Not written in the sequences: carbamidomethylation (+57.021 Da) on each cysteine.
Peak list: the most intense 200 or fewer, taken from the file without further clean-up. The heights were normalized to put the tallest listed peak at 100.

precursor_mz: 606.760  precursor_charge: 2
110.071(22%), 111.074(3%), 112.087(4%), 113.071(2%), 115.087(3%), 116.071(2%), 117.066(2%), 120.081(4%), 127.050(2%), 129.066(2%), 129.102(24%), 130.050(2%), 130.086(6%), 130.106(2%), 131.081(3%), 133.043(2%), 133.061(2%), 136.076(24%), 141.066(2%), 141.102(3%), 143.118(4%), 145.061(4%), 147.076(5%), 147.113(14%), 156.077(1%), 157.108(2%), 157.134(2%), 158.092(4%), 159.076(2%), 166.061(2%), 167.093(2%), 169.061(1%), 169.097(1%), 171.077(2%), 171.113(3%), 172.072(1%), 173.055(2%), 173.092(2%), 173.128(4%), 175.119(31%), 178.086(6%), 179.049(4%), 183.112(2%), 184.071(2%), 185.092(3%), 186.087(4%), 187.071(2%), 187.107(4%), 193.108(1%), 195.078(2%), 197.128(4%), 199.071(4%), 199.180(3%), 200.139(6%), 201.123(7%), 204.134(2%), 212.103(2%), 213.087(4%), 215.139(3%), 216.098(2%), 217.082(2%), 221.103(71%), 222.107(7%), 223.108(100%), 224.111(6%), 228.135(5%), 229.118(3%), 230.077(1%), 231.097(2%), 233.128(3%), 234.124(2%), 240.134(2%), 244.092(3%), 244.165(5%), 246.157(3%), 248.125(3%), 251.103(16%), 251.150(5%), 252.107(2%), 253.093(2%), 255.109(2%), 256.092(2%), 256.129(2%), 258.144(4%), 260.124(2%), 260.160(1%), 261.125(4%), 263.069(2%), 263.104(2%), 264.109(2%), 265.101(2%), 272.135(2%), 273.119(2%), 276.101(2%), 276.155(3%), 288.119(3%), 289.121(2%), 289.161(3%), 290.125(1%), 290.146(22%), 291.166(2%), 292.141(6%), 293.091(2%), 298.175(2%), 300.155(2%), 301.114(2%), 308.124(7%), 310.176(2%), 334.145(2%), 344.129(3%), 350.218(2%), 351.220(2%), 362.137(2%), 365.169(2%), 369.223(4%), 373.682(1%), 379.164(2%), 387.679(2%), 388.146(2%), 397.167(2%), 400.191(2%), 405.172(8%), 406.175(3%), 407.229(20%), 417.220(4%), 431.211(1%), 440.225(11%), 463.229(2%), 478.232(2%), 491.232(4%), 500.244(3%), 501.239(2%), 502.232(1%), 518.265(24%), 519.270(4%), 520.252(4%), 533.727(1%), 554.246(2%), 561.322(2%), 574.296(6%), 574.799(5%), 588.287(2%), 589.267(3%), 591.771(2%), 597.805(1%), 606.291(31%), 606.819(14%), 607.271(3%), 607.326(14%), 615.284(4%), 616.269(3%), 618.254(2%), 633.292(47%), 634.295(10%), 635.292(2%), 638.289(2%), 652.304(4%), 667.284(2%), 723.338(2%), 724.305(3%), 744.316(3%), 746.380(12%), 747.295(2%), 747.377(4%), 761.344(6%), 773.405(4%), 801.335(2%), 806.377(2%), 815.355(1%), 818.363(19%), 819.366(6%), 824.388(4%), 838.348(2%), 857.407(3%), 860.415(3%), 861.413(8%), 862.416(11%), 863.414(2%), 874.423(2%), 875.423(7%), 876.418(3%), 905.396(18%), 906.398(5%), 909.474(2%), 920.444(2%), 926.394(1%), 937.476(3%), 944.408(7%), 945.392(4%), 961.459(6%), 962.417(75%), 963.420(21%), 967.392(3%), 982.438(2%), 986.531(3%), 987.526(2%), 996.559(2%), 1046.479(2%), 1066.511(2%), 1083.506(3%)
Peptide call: SYGSGQDIDDR
Match confidence: firm, 99%
Modified residues: none
Formula: C48H73N15O22
Theoretical neutral mass: 1211.5055 Da
Cleavages seen: 7 of 10
From protein: Unconventional myosin-VI (MYO6, E1BPK6)
Position in protein: 171-181
Species: Bos taurus
Precursor neutral mass: 1211.505 Da
Stretches of unproven order: S1-Y2, Q6-I8
Marked peaks: y1 at 175.119, y2 at 290.146, y3 at 405.172, y6 at 761.344, y7 at 818.363, y8 at 905.396, y9 at 962.417, b2 at 251.103, b3 at 308.124, y1-18 at 157.108, y1-17 at 158.092, y2-18 at 272.135, y2-17 at 273.119, y3-17 at 388.146, y4-18 at 500.244, y6-17 at 744.316, y7-17 at 801.335, y9-18 at 944.408, y9-17 at 945.392, a2 at 223.108, int GS-28 at 117.066, int GS-18 at 127.050, int GS at 145.061, int GQ at 186.087, int DI-28 at 201.123, int QD-28 at 216.098, int DI at 229.118, int QD at 244.092, int GQD at 301.114, immonium R-17 at 112.087, immonium Y at 136.076, a2 13C at 224.111, b2 13C at 252.107, y3 13C at 406.175, y7 13C at 819.366, y8 13C at 906.398, y9 13C at 963.420

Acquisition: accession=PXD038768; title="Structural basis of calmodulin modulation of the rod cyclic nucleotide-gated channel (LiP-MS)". The biological material was derived from Bos taurus. Sample conditions: material: rod outer segment membranes. Protease for the digest: trypsin. Setup: Orbitrap Exploris 480, HCD.